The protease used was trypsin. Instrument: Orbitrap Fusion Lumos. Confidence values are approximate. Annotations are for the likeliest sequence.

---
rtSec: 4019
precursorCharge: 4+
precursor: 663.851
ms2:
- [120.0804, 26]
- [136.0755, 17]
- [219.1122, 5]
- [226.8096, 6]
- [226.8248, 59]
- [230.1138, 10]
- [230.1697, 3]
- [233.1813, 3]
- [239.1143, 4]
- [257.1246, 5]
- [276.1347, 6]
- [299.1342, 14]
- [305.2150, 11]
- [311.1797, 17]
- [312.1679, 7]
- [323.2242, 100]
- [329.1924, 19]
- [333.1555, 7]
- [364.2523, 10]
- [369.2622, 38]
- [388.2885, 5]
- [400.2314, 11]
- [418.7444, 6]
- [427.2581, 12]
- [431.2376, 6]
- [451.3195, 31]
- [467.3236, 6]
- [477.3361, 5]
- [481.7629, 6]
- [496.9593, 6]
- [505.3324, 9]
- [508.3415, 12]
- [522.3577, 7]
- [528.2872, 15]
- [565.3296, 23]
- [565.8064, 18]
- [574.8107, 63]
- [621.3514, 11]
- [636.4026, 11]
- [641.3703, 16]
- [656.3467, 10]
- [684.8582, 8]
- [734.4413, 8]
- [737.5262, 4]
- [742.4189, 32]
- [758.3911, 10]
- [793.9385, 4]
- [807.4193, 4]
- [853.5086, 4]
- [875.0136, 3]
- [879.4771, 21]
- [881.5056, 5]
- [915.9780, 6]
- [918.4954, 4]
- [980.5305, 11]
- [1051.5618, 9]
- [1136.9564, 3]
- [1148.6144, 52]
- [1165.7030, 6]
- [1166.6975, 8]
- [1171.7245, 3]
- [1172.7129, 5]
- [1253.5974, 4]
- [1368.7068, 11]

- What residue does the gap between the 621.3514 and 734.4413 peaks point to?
  Subtraction gives 113.0899, which matches the residue mass of leucine or isoleucine (L/I) (113.0841).

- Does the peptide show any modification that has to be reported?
  Yes; a TMTpro tag on the N-terminus.

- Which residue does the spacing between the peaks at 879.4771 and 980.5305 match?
  The gap amounts to 101.0534; the matching residue is threonine (T) at residue mass 101.0477.

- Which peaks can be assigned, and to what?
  [(120.0804, "imm. F"), (136.0755, "imm. Y"), (219.1122, "internal FA"), (239.1143, "internal TH"), (257.1246, "internal ANA"), (276.1347, "internal AFG"), (305.2150, "intact tag"), (311.1797, "y3-H2O+"), (312.1679, "y3-NH3+"), (329.1924, "y3+"), (333.1555, "internal FAN"), (400.2314, "y4+"), (431.2376, "y8-H2O++"), (481.7629, "y9-H2O++"), (528.2872, "y5+"), (565.8064, "y11-H2O++"), (574.8107, "y11++"), (621.3514, "b3+"), (641.3703, "y6+"), (656.3467, "y12++"), (684.8582, "y13++"), (734.4413, "b4+"), (742.4189, "y7+"), (758.3911, "y14++"), (853.5086, "a5+"), (879.4771, "y8+"), (881.5056, "b5+"), (980.5305, "y9+"), (1051.5618, "y10+"), (1148.6144, "y11+"), (1368.7068, "y13+")]

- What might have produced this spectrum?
  (+304.21)-TQSLFANAFGYPATHTIQAPGR (99%)

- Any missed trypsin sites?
  Missed sites: 0.